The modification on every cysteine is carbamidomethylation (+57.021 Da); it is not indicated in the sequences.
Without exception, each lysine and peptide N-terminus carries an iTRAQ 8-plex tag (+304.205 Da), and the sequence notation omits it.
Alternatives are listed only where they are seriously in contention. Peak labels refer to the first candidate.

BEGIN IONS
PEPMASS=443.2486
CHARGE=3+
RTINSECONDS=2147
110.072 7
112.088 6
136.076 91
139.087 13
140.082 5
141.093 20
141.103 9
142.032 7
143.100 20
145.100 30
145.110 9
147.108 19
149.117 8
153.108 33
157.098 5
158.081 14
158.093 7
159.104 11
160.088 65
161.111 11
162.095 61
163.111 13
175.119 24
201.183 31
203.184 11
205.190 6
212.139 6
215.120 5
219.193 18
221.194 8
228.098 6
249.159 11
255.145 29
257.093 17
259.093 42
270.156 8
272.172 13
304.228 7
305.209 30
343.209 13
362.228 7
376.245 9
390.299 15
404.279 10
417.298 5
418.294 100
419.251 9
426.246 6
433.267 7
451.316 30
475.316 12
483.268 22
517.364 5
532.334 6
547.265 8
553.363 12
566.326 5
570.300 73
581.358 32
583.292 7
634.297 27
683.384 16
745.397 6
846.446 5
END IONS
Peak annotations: 175.119 y1 +R, 272.172 y2 +P, 343.209 y3 +A, 547.265 y5 +GM(+15.99), 634.297 y6 +S, 418.294 b1 +I, 581.358 b2 +Y, 158.093 y1-NH3, 255.145 y2-NH3, 426.246 y4-CH4SO, 483.268 y5-CH4SO, 570.300 y6-CH4SO, 683.384 y7-CH4SO, 846.446 y8-CH4SO, 390.299 a1, 553.363 a2, 112.088 imm(R-NH3), 136.076 imm(Y)
Proposed sequence: IYISGM(+15.99)APR (0.99)
Modifications: oxidation on M6
Chemical formula: C52[13C]7H98N15[15N]O16S
Intensity explained: 42%
Bond coverage: 7 of 8
From protein: Vitronectin (VTN, P04004)
Position in protein: 354-362
Precursor neutral mass: 1326.724 Da
Order not fixed by the main ion series: G5-M6

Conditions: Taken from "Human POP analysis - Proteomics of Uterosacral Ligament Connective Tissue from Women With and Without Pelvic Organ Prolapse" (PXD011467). The sample under study is from Homo sapiens. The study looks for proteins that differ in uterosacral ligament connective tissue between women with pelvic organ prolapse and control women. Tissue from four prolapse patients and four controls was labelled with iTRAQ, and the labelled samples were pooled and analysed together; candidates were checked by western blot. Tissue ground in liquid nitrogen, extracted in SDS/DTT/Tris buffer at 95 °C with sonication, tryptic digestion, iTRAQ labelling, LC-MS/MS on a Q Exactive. Experimental condition: material: uterosacral ligament connective tissue. The protease here was trypsin. The data come from Q Exactive.